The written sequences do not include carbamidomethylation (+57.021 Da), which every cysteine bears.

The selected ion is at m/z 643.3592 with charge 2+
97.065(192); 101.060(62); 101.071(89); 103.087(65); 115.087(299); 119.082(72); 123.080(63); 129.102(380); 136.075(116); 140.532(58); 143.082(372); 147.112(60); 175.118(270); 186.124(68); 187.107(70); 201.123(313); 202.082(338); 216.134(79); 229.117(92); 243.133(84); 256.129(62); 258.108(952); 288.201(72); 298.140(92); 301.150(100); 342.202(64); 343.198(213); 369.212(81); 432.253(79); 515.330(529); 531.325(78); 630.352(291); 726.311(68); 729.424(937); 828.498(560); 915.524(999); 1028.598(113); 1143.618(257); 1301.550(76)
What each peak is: 175.118 -> y1 +R, 288.201 -> y2 +I, 515.330 -> y4 +NL, 630.352 -> y5 +D, 729.424 -> y6 +V, 828.498 -> y7 +V, 915.524 -> y8 +S, 1028.598 -> y9 +L, 1143.618 -> y10 +D, 143.082 -> b2 +AA, 258.108 -> b3 +D, 115.087 -> a2, 187.107 -> internal-SV, 201.123 -> internal-LS, 229.117 -> internal-DL
Candidate sequences: {"AADLSVVDNLIR": "high"}
Modifications: none | Matched intensity: 70% | From protein: 3-hydroxyisobutyryl-CoA hydrolase (CHLRE_06g278215v5, A8J8Y6) | Measured neutral mass: 1284.704 Da | Order not fixed by the main ion series: N9-L10

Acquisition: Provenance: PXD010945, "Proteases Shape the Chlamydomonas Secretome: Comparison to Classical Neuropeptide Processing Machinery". The biological material was derived from Chlamydomonas reinhardtii. Recorded for this sample: material: soluble secretome of mating gametes; extract: SDS-PAGE gel slice, tryptic digest. Digestion enzyme: trypsin. The mass spectrometer was Orbitrap Fusion.